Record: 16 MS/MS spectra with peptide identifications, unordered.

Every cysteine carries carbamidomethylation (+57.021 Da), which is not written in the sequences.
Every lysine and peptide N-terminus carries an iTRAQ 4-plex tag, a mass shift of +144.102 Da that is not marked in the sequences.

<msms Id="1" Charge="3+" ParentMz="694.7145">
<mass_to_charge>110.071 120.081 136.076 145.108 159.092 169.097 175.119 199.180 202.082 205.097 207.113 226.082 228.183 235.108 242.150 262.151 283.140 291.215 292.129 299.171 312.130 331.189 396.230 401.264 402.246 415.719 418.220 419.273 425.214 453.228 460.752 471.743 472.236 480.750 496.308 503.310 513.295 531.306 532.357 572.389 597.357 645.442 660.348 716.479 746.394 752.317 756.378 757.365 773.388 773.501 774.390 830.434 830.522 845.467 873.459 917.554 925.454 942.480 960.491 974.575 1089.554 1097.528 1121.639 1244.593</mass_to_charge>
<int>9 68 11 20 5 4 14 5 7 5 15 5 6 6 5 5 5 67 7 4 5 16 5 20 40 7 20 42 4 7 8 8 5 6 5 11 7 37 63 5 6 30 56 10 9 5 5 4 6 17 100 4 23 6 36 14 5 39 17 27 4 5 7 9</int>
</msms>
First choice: WSIENVSFGSGGALLQK at M+1 (prob. 0.99)
Share of listed intensity explained: 84%
Backbone bonds with an ion: 16 of 16
Protein match: Nicotinamide phosphoribosyltransferase (Nampt, Q99KQ4)
Protein's organism: Mus musculus
Peak labels:
mz,ion
120.08,F immonium
145.11,whole tag
159.09,W immonium
202.08,int. GSG
205.10,int. FG
207.11,int. SF-CO
235.11,int. SF
242.15,int. LQ
291.22,y(1)
292.13,int. SFG
299.17,int. GGAL
331.19,b(1)
401.26,y(2)-H2O
402.25,y(2)-NH3
418.22,b(2)
419.27,y(2)
503.31,a(3)
513.30,b(3)-H2O
531.31,b(3)
532.36,y(3)
645.44,y(4)
660.35,b(4)
716.48,y(5)
746.39,a(5)
756.38,b(5)-H2O
757.37,b(5)-NH3
773.50,y(6)
774.39,b(5)
830.52,y(7)
845.47,a(6)
873.46,b(6)
917.55,y(8)
942.48,b(7)-H2O
960.49,b(7)
974.58,y(9)
1089.55,b(8)-H2O
1121.64,y(10)

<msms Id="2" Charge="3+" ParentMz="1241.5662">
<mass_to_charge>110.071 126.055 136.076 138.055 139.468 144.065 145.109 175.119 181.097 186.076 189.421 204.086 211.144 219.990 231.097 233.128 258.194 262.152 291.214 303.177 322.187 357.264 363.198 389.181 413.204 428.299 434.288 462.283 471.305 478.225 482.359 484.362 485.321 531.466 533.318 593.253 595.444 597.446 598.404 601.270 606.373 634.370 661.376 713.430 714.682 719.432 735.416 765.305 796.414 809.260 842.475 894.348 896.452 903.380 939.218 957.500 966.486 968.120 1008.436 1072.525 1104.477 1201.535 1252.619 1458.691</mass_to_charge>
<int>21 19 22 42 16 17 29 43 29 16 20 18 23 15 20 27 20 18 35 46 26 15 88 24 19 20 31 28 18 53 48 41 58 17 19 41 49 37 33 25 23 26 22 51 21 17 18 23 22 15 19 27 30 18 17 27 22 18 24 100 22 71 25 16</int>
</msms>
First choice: LGLGIDEDDPTVDDTSAAVTEEMPPLEGDDDTSR at M+3 (prob. 0.99)
Share of listed intensity explained: 46%
Backbone bonds with an ion: 17 of 33
Protein match: Heat shock protein HSP 90-alpha (Hsp90aa1, P07901)
Protein's organism: Mus musculus
Peak labels:
mz,ion
145.11,whole tag
175.12,y(1)
211.14,int. PL
231.10,int. TE
258.19,b(1)
262.15,y(2)
363.20,y(3)
413.20,int. DPTV
428.30,b(3)
478.23,y(4)
485.32,b(4)
593.25,y(5)
598.40,b(5)
601.27,y(11) 2+
713.43,b(6)
765.31,y(7)
842.48,b(7)
894.35,y(8)
957.50,b(8)
1072.53,b(9)
1104.48,y(10)
1201.54,y(11)
1252.62,b(11)-H2O

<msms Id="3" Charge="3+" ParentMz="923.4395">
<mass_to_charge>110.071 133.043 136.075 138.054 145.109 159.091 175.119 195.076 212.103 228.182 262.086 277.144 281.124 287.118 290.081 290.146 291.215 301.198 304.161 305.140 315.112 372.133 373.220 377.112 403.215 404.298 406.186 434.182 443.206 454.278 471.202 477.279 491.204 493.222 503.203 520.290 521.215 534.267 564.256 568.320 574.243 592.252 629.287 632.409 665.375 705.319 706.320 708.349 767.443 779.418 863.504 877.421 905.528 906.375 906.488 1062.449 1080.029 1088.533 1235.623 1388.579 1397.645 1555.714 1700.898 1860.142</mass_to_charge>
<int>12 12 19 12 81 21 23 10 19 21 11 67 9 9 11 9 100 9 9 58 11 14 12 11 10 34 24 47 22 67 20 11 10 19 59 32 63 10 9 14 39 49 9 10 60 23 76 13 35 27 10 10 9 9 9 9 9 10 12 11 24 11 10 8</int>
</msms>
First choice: CESAPGCGVWQRPMIDNPNYK at M+1 (prob. 0.99)
Share of listed intensity explained: 62%
Backbone bonds with an ion: 11 of 20
Protein match: Calnexin (Canx, P35564)
Protein's organism: Mus musculus
Peak labels:
mz,ion
133.04,C(cam) immonium
136.08,Y immonium
145.11,whole tag
159.09,W immonium
212.10,int. NP
277.14,a(1)
291.22,y(1)
305.14,b(1)
315.11,int. PGC
372.13,int. PGCG
406.19,a(2)
434.18,b(2)
454.28,y(2)
471.20,int. PGCGV
493.22,a(3)
503.20,b(3)-H2O
521.22,b(3)
564.26,a(4)
568.32,y(3)
574.24,b(4)-H2O
592.25,b(4)
665.38,y(4)
779.42,y(5)
877.42,y(6)-NH3
1062.45,b(9)
1088.53,y(17) 2+
1235.62,y(9)

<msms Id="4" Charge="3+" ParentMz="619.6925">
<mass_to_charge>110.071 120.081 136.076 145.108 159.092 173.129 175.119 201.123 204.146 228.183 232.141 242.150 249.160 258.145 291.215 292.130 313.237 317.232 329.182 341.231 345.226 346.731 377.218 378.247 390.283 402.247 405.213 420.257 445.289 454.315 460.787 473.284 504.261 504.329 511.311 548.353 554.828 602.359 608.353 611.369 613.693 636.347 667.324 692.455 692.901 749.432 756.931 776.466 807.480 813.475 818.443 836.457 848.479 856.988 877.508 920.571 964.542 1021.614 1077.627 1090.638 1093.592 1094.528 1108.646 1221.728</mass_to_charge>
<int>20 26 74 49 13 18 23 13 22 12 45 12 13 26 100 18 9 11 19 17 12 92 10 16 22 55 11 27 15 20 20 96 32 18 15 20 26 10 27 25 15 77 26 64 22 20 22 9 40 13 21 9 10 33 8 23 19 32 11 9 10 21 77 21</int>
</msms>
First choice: SLGAYISTLDKEK (prob. 0.99)
Precursor mass error: -3.4 ppm
Share of listed intensity explained: 72%
Backbone bonds with an ion: 12 of 12
Protein match: Pyridoxal-dependent decarboxylase domain-containing protein 1 (Pdxdc1, Q99K01)
Protein's organism: Mus musculus
Specificity: one end was not made by the enzyme
Peak labels:
mz,ion
136.08,Y immonium
145.11,whole tag
173.13,int. IS-CO
201.12,int. IS
204.15,a(1)
232.14,b(1)
242.15,int. LGA
291.22,y(1)
292.13,int. GAY
317.23,a(2)
345.23,b(2)
346.73,y(3) 2+
402.25,b(3)
405.21,int. LGAY
420.26,y(2)
445.29,a(4)
460.79,y(5) 2+
473.28,b(4)
511.31,y(6) 2+
554.83,y(7) 2+
602.36,y(8)-H2O 2+
608.35,a(5)
611.37,y(8) 2+
613.69,precursor-H2O 3+
636.35,b(5)
692.46,y(3)
692.90,y(9) 2+
749.43,b(6)
756.93,y(11) 2+
807.48,y(4)
813.48,y(12) 2+
836.46,b(7)
920.57,y(5)
1021.61,y(6)
1090.64,y(7)-H2O
1108.65,y(7)
1221.73,y(8)

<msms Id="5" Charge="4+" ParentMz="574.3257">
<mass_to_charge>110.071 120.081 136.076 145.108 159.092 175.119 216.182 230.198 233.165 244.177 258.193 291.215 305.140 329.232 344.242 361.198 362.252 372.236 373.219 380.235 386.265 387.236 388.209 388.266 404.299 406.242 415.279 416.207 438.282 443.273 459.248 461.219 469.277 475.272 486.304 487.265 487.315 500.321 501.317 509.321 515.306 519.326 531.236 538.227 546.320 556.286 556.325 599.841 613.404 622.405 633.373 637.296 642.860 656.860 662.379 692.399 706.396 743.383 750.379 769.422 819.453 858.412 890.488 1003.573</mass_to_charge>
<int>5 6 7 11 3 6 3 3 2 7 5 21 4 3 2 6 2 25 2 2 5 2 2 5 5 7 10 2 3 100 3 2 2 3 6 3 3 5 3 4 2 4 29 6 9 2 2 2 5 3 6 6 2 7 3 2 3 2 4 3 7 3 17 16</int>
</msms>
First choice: GTLTILNFHGNVISYIDK at M+1 (prob. 0.90)
Share of listed intensity explained: 19%
Backbone bonds with an ion: 7 of 17
Protein match: Leucine rich repeat containing 37A (Lrrc37a, B1AWG4)
Protein's organism: Mus musculus
Peak labels:
mz,ion
110.07,H immonium
120.08,F immonium
136.08,Y immonium
145.11,whole tag
291.22,y(1)
388.27,a(3)
406.24,y(2)
501.32,y(3)-H2O
519.33,y(3)
599.84,b(10) 2+
656.86,b(11) 2+
706.40,b(12) 2+
769.42,y(5)

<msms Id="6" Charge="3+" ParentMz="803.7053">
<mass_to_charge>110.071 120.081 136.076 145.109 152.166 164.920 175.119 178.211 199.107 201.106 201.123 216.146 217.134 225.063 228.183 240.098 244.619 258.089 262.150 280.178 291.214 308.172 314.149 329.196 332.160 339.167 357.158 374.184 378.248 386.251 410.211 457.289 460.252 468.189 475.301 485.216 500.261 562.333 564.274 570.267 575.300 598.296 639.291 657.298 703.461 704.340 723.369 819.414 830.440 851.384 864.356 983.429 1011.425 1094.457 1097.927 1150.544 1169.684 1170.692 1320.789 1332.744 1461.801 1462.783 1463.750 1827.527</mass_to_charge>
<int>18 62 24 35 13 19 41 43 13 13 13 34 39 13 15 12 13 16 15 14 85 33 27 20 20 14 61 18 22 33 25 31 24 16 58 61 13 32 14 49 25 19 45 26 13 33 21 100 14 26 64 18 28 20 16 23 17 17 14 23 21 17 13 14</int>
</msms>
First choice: N[+0.9840]SICEDFTPFSFPCSPSK (prob. 0.90)
Precursor mass error: +1.3 ppm
Share of listed intensity explained: 37%
Backbone bonds with an ion: 8 of 17
Protein match: Disintegrin and metalloproteinase domain-containing protein 1b (Adam1b, Q8R534)
Protein's organism: Mus musculus
Peak labels:
mz,ion
120.08,F immonium
145.11,whole tag
291.21,y(1)
314.15,int. PFS-H2O
332.16,int. PFS
378.25,y(2)
410.21,y(6) 2+
457.29,y(3)-H2O
460.25,b(3)
475.30,y(3)
562.33,y(4)
819.41,y(6)
864.36,b(6)
983.43,a(7)
1011.43,b(7)
1094.46,b(8)-H2O

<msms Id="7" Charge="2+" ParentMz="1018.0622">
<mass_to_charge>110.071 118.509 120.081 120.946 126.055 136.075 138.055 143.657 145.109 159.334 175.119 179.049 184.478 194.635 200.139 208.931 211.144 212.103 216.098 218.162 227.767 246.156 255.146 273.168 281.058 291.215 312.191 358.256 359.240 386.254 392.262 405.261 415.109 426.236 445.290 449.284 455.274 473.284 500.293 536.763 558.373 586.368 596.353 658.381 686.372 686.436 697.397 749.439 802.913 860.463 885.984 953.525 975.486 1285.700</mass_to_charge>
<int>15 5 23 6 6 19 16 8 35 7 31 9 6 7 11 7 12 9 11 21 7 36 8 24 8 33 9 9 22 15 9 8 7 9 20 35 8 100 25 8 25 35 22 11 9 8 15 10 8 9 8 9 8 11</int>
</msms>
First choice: TINLYPLTNYTFGTK at M+1 (prob. 0.99)
Share of listed intensity explained: 62%
Backbone bonds with an ion: 11 of 14
Protein match: Cleavage and polyadenylation specificity factor subunit 5 (Nudt21, Q9CQF3)
Protein's organism: Mus musculus
Peak labels:
mz,ion
120.08,F immonium
136.08,Y immonium
145.11,whole tag
211.14,int. PL
216.10,int. TN
218.16,a(1)
246.16,b(1)
291.22,y(1)
312.19,int. PLT
359.24,b(2)
392.26,y(2)
426.24,int. PLTN
445.29,a(3)
449.28,y(3)
455.27,b(3)-H2O
473.28,b(3)
558.37,a(4)
586.37,b(4)
596.35,y(4)
697.40,y(5)
860.46,y(6)
885.98,y(14)-H2O 2+
1285.70,y(10)

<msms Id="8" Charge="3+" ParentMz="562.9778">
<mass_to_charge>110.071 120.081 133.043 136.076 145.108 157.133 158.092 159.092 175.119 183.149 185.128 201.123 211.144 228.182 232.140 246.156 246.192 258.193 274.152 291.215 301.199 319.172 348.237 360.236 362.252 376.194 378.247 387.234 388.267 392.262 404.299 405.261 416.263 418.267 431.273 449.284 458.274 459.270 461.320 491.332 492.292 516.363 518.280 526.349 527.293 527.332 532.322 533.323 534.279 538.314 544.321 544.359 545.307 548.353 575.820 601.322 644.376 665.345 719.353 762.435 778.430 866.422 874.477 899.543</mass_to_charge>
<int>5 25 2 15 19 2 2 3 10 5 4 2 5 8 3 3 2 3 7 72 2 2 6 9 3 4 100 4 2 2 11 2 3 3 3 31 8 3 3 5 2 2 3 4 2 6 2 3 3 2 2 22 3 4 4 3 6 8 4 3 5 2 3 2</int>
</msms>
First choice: LFMELVTCGLSK at M+1 (prob. 0.99)
Share of listed intensity explained: 52%
Backbone bonds with an ion: 9 of 11
Protein match: Small ribosomal subunit protein mS31 (Mrps31, Q61733)
Protein's organism: Mus musculus
Peak labels:
mz,ion
120.08,F immonium
133.04,C(cam) immonium
145.11,whole tag
201.12,int. VT
258.19,b(1)
291.22,y(1)
360.24,y(2)-H2O
378.25,y(2)
405.26,b(2)
491.33,y(3)
548.35,y(4)
575.82,y(9) 2+
665.35,b(4)
778.43,b(5)

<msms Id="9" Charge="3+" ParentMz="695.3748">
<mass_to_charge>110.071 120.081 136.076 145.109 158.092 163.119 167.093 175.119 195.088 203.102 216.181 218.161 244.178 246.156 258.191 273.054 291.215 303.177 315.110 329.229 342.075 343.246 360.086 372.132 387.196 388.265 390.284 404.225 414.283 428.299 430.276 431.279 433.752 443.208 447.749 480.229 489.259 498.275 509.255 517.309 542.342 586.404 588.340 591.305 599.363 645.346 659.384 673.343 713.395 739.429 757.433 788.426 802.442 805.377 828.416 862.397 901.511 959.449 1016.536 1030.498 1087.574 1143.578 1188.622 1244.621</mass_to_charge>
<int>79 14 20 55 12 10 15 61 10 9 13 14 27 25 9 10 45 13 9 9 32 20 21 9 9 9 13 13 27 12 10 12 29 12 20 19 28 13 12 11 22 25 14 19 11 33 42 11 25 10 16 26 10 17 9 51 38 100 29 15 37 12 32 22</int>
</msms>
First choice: VVAQGTGHTADLEAALGTAR at M+2 (prob. 0.99)
Share of listed intensity explained: 49%
Backbone bonds with an ion: 16 of 19
Protein match: Alanine--tRNA ligase, mitochondrial (Aars2, Q14CH7)
Protein's organism: Mus musculus
Peak labels:
mz,ion
110.07,H immonium
145.11,whole tag
158.09,y(1)-NH3
167.09,int. GH-CO
175.12,y(1)
195.09,int. GH
216.18,a(1)
244.18,b(1)
246.16,y(2)
343.25,b(2)
387.20,y(4)-NH3
404.23,y(4)
414.28,b(3)
447.75,b(8) 2+
498.28,b(9) 2+
517.31,y(5)
542.34,b(4)
591.31,b(11) 2+
599.36,b(5)
659.38,y(7)
739.43,b(7)-H2O
757.43,b(7)
788.43,y(8)
901.51,y(9)
1016.54,y(10)
1087.57,y(11)
1188.62,y(12)

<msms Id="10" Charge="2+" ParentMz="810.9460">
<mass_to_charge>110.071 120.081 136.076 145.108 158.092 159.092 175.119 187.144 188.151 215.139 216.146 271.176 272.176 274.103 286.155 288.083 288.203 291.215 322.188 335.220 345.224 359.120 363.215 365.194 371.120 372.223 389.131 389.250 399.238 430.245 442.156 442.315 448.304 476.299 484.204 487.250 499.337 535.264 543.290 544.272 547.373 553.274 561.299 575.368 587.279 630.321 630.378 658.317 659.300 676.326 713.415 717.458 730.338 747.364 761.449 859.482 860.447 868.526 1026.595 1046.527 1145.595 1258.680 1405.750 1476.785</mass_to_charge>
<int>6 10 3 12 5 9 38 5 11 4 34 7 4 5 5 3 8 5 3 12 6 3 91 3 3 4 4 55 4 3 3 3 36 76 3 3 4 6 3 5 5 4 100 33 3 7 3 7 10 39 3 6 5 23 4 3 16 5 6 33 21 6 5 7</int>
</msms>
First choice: AFIVWLAN[+0.9840]GDTLR (prob. 0.99)
Precursor mass error: -1.2 ppm
Share of listed intensity explained: 88%
Backbone bonds with an ion: 11 of 12
Protein match: Transducin beta-like protein 2 (Tbl2, Q9R099)
Protein's organism: Mus musculus
Peak labels:
mz,ion
120.08,F immonium
145.11,whole tag
158.09,y(1)-NH3
159.09,W immonium
175.12,y(1)
187.14,int. TL-CO
188.15,a(1)
215.14,int. TL
216.15,b(1)
271.18,y(2)-NH3
274.10,int. GDT
286.16,int. VW
288.08,int. N[+0.9840]GD
288.20,y(2)
335.22,a(2)
359.12,int. AN[+0.9840]GD
363.22,b(2)
372.22,y(3)-NH3
389.13,int. N[+0.9840]GDT
389.25,y(3)
399.24,int. IVW
448.30,a(3)
476.30,b(3)
487.25,y(4)-NH3
543.29,y(5)-H2O
544.27,y(5)-NH3
547.37,a(4)
561.30,y(5)
575.37,b(4)
658.32,y(6)-H2O
659.30,y(6)-NH3
676.33,y(6)
730.34,y(7)-NH3
747.36,y(7)
761.45,b(5)
860.45,y(8)
1046.53,y(9)
1145.60,y(10)
1258.68,y(11)
1405.75,y(12)

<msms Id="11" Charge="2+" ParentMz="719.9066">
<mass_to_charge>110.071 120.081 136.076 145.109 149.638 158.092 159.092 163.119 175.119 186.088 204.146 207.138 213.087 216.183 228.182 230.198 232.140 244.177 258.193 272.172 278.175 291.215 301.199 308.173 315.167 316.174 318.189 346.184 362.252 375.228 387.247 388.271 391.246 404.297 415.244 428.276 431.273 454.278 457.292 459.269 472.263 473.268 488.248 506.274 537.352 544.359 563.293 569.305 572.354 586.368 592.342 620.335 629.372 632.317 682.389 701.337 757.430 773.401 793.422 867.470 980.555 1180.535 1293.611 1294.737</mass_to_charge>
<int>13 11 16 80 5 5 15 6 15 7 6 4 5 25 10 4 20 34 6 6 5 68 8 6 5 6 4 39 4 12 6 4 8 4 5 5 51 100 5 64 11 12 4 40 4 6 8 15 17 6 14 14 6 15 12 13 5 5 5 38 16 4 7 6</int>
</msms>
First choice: SNLIGQLDYK (prob. 0.99)
Precursor mass error: -5.9 ppm
Share of listed intensity explained: 59%
Backbone bonds with an ion: 9 of 9
Protein match: Trifunctional enzyme subunit alpha, mitochondrial (Hadha, Q8BMS1)
Protein's organism: Mus musculus
Specificity: one end was not made by the enzyme
Peak labels:
mz,ion
136.08,Y immonium
145.11,whole tag
158.09,int. GQ-CO
186.09,int. GQ
204.15,a(1)
232.14,b(1)
291.22,y(1)
318.19,a(2)
346.18,b(2)
431.27,a(3)
454.28,y(2)
459.27,b(3)
544.36,a(4)
569.31,y(3)
572.35,b(4)
629.37,b(5)
682.39,y(4)
757.43,b(6)
793.42,y(5)-NH3
867.47,y(6)
980.56,y(7)

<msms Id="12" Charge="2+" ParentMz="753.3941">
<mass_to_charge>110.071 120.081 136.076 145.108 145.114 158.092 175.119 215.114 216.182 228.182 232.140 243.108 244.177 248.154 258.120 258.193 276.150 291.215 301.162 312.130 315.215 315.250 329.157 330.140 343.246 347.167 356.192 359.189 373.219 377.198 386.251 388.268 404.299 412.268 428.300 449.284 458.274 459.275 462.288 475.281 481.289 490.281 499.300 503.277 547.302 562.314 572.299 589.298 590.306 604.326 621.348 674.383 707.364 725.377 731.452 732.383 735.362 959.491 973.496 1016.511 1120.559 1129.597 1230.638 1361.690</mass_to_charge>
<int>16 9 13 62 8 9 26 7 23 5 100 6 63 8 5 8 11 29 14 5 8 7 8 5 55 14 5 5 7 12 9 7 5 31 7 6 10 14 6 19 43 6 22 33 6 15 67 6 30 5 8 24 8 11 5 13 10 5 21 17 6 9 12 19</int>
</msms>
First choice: MTLGGQLLSNN[+0.9840]GR (prob. 0.99)
Precursor mass error: -3.5 ppm
Share of listed intensity explained: 34%
Backbone bonds with an ion: 9 of 12
Protein match: Bactericidal permeability-increasing protein (Bpi, Q67E05)
Protein's organism: Mus musculus
Peak labels:
mz,ion
145.11,whole tag
158.09,y(1)-NH3
175.12,y(1)
215.11,y(2)-NH3
232.14,y(2)
243.11,int. GGQ
248.15,a(1)
276.15,b(1)
329.16,y(3)-H2O
330.14,y(3)-NH3
347.17,y(3)
356.19,int. LGGQ
359.19,b(2)-H2O
377.20,b(2)
462.29,a(3)
490.28,b(3)
547.30,b(4)
604.33,b(5)
732.38,b(6)
959.49,y(9)
1016.51,y(10)
1129.60,y(11)
1230.64,y(12)

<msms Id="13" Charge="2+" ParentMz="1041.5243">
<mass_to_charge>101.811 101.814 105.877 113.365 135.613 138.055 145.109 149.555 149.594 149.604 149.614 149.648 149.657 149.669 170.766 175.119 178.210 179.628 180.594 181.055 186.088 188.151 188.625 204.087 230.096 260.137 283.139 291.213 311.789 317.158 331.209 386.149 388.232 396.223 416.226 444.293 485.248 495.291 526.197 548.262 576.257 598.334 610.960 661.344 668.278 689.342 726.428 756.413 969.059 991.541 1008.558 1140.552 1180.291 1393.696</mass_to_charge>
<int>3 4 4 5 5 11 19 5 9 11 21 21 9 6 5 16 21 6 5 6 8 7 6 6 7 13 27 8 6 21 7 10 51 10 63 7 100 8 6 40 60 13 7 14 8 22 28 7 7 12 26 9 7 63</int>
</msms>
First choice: DGVCIPCQPGQPGQLVGR (prob. 0.99)
Precursor mass error: +3.5 ppm
Share of listed intensity explained: 60%
Backbone bonds with an ion: 10 of 17
Protein match: Long-chain fatty acid transport protein 4 (Slc27a4, Q91VE0)
Protein's organism: Mus musculus
Specificity: one end was not made by the enzyme
Peak labels:
mz,ion
145.11,whole tag
175.12,y(1)
186.09,int. GQ
260.14,b(1)
283.14,int. QPG
317.16,b(2)
331.21,y(3)
386.15,int. PCQ
388.23,a(3)
396.22,int. PGQL
416.23,b(3)
444.29,y(4)
495.29,int. PGQLV
548.26,a(4)
576.26,b(4)
661.34,a(5)
668.28,int. PCQPGQ
689.34,b(5)
726.43,y(7)
991.54,y(10)-NH3
1008.56,y(10)
1393.70,y(13)

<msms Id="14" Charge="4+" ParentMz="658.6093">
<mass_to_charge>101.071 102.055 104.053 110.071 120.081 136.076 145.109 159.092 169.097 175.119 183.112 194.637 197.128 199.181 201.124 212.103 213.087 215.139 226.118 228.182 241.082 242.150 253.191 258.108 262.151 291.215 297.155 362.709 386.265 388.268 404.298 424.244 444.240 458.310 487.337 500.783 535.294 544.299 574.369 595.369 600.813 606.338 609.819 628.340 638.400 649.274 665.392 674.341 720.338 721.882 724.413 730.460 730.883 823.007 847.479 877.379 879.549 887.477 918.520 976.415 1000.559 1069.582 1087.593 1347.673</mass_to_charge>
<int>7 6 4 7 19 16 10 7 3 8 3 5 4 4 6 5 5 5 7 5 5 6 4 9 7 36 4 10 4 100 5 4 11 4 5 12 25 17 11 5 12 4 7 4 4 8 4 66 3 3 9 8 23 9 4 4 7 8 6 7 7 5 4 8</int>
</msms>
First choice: LSLHEYLSMELLQEAGVSVPK (prob. 0.99)
Precursor mass error: -5.8 ppm
Share of listed intensity explained: 75%
Backbone bonds with an ion: 14 of 20
Protein match: Succinate--CoA ligase [ADP-forming] subunit beta, mitochondrial (Sucla2, Q9Z2I9)
Protein's organism: Mus musculus
Specificity: one end was not made by the enzyme
Peak labels:
mz,ion
101.07,Q immonium
102.06,E immonium
104.05,M immonium
110.07,H immonium
136.08,Y immonium
145.11,whole tag
183.11,int. SL-H2O
194.64,y(2) 2+
197.13,int. VP
201.12,int. SL
242.15,int. LQ
258.11,int. QE
291.22,y(1)
362.71,b(5) 2+
388.27,y(2)
444.24,b(6) 2+
458.31,b(3)
487.34,y(3)
500.78,b(7) 2+
535.29,b(8)-H2O 2+
544.30,b(8) 2+
574.37,y(4)
595.37,b(4)
600.81,b(9)-H2O 2+
609.82,b(9) 2+
674.34,b(10) 2+
721.88,b(11)-H2O 2+
724.41,b(5)
730.46,y(6)
730.88,b(11) 2+
887.48,b(6)
1000.56,b(7)
1069.58,b(8)-H2O
1087.59,b(8)
1347.67,b(10)

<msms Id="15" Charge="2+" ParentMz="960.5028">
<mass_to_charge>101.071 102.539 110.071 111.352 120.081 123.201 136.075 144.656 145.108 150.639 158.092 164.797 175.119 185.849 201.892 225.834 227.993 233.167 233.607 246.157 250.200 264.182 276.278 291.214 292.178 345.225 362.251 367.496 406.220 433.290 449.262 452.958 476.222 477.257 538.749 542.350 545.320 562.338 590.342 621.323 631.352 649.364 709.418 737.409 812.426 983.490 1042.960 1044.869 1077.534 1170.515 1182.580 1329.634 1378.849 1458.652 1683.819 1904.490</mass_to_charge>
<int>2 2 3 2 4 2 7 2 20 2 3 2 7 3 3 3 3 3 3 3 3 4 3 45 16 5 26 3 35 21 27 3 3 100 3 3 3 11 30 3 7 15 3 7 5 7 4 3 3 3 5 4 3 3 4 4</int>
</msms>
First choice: FNALFAQGNYSEAAK at M+1 (prob. 0.99)
Share of listed intensity explained: 77%
Backbone bonds with an ion: 11 of 14
Peak labels:
mz,ion
101.07,Q immonium
120.08,F immonium
136.08,Y immonium
145.11,whole tag
264.18,a(1)
291.21,y(1)
292.18,b(1)
345.23,y(2)-NH3
362.25,y(2)
406.22,b(2)
433.29,y(3)
449.26,a(3)
477.26,b(3)
590.34,b(4)
631.35,y(5)-H2O
649.36,y(5)
709.42,a(5)
737.41,b(5)
812.43,y(6)
983.49,y(8)
1182.58,y(10)

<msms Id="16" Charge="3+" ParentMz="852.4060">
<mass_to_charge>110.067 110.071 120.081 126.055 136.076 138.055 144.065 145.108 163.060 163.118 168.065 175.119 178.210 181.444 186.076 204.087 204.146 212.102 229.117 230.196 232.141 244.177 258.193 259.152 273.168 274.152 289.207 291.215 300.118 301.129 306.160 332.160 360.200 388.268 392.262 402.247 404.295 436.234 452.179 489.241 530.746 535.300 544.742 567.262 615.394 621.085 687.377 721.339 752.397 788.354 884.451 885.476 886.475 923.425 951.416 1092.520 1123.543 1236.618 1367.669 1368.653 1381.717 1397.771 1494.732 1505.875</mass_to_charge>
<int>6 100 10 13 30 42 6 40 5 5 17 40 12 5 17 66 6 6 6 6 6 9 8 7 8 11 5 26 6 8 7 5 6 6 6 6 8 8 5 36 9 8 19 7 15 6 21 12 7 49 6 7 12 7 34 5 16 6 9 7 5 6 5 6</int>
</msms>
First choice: SQEPSDYHVMLGYTDLNSPTR at M+1 (prob. 0.99)
Share of listed intensity explained: 49%
Backbone bonds with an ion: 11 of 20
Protein match: Serine protease 40 (Prss40, A6H6T1)
Protein's organism: Mus musculus
Peak labels:
mz,ion
110.07,H immonium
136.08,Y immonium
145.11,whole tag
175.12,y(1)
204.15,a(1)
229.12,int. DL
232.14,b(1)
300.12,int. PSD
301.13,int. YH
360.20,b(2)
489.24,b(3)
544.74,b(8) 2+
687.38,y(6)
788.35,b(6)
923.43,a(7)
951.42,b(7)
1123.54,y(10)
1236.62,y(11)
1367.67,y(12)

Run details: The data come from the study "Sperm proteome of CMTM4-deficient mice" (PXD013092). Organism(s): Mus musculus. Sample conditions: material: sperm; itraq mix: Cmtm4 knockout and wild type. The proteins were cleaved with trypsin. The mass spectrometer was Q Exactive.